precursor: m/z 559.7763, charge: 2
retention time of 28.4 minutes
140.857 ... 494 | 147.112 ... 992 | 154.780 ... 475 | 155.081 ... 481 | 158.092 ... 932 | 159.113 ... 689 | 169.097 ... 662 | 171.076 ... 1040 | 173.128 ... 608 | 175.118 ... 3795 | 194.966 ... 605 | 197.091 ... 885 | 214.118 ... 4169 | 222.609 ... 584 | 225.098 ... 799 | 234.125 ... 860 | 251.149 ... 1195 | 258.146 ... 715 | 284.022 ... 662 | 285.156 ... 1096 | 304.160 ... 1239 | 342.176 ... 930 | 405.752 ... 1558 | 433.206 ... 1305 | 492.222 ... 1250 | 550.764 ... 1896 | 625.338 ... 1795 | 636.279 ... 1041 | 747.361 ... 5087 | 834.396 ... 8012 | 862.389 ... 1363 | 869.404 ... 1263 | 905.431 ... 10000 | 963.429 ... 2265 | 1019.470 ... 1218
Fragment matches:
mz,ion
175.118,y(1) +R
304.160,y(2) +E
433.206,y(3) +E
747.361,y(6) +SQV
834.396,y(7) +S
905.431,y(8) +A
1019.470,y(9) +N
214.118,b(2) +VN
285.156,b(3) +A
158.092,y(1)-NH3
197.091,b(2)-NH3
550.764,precursor-H2O^2
What it could be:
1) VNASSQVEER	0.99
Mods: none
Chemical formula: C44H75N15O19
Calculated monoisotopic mass: 1117.5364 Da
Intensity explained: 64%
Bonds covered: 7 of 9
Precursor neutral mass: 1117.538 Da

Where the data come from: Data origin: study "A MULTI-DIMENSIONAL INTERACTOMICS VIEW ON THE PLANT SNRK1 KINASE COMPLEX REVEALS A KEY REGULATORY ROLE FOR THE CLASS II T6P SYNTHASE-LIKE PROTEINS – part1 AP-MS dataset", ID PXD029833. Sample species: Arabidopsis thaliana. Digest: trypsin.